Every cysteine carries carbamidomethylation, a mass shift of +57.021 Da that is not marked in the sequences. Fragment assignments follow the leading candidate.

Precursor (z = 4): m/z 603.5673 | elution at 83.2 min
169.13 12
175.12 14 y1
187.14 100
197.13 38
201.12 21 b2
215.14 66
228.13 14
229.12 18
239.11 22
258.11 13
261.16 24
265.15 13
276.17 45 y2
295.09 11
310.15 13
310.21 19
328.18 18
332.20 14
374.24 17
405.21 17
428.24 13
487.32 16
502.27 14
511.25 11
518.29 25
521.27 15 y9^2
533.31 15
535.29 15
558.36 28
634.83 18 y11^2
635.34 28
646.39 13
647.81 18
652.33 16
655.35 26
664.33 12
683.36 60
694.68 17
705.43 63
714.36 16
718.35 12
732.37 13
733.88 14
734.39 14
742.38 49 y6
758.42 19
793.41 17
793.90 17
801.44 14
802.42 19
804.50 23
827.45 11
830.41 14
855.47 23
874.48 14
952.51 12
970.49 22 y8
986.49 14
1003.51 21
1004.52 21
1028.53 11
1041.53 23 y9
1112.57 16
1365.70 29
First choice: SILSISDEAARVQALDQ[Deamidated]HLSTR
Match confidence: likely
Next best: none
Measured neutral mass: 2410.240 Da

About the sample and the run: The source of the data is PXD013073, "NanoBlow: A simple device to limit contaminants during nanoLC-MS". The sample originates from Mus musculus. Sample conditions: material: brain tryptic digest; dose: 100 ng peptide injected. The proteins underwent trypsin digestion. Instrument: Q Exactive (fragmentation by HCD).